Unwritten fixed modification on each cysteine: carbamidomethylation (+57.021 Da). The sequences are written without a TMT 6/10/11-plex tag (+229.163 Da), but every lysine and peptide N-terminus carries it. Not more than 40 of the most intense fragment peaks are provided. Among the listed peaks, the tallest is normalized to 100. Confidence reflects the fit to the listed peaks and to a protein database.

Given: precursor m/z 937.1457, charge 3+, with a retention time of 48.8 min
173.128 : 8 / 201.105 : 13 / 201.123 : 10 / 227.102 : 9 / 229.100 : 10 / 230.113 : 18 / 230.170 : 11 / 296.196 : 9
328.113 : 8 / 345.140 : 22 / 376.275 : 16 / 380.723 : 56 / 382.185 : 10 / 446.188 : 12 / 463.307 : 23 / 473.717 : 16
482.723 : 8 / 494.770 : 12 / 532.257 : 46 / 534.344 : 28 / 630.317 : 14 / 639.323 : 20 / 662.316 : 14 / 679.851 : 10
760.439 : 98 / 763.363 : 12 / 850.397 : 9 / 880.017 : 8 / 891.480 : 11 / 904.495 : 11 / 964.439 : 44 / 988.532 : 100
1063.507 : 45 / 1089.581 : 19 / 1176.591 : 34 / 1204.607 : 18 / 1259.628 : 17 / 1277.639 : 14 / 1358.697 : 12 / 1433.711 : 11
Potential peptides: {"DWMTSNVITVTQDTPMPEASK": "very high"}
Formula: C116[13C]8H199N27[15N]2O40S2; Explained intensity: 82%; Bonds covered: 16 of 20; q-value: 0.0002; Organism: Oceanidesulfovibrio marinus; Precursor neutral mass: 2808.415 Da; Order taken from the database: D1-M3, T11-Q12, P17-E18
Ion assignments:
- 376.28: y(1)
- 463.31: y(2)
- 534.34: y(3)
- 760.44: y(5)
- 380.72: y(5)++
- 891.48: y(6)
- 988.53: y(7)
- 494.77: y(7)++
- 1089.58: y(8)
- 1204.61: y(9)
- 1433.71: y(11)
- 662.32: b(3)
- 763.36: b(4)
- 850.40: b(5)
- 964.44: b(6)
- 1063.51: b(7)
- 1176.59: b(8)
- 1277.64: b(9)
- 1259.63: b(9)-H2O
- 1358.70: b(10)-H2O
- 173.13: internal TV-CO
- 201.11: internal PM-CO
- 201.12: internal TV
- 227.10: internal PE
- 229.10: internal PM
- 230.11: internal TQ
- 345.14: internal TQD
- 446.19: internal TQDT
- 230.17: tag ion

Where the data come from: Sample source (organism): Oceanidesulfovibrio marinus. Recorded for this sample: run type: fraction series; strain: CS1; material: cells. Digest: trypsin. Spectra were acquired by HCD fragmentation; the instrument was Q Exactive Plus.